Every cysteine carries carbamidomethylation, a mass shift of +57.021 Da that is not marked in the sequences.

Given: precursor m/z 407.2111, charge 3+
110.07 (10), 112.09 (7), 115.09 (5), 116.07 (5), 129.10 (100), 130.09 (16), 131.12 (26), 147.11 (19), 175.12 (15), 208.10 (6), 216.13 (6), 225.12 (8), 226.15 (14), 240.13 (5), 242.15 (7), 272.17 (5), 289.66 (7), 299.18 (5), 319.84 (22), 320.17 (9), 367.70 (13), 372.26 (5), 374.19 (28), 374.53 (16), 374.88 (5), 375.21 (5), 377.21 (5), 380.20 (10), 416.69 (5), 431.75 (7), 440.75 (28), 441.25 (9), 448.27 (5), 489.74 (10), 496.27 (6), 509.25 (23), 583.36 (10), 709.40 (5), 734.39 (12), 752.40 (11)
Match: unknown
Observed mass: 1218.611 Da

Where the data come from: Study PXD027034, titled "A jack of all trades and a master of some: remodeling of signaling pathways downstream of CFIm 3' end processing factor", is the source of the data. Sampled organism(s): Homo sapiens. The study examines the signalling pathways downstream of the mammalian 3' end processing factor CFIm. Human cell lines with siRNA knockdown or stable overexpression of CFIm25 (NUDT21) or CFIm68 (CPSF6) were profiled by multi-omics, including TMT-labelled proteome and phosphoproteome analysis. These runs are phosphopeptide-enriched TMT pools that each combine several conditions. Sample details: material: cultured cells (cell line). Instrument = Q Exactive HF. Fragment masses are of low resolution, good to about 0.5 m/z.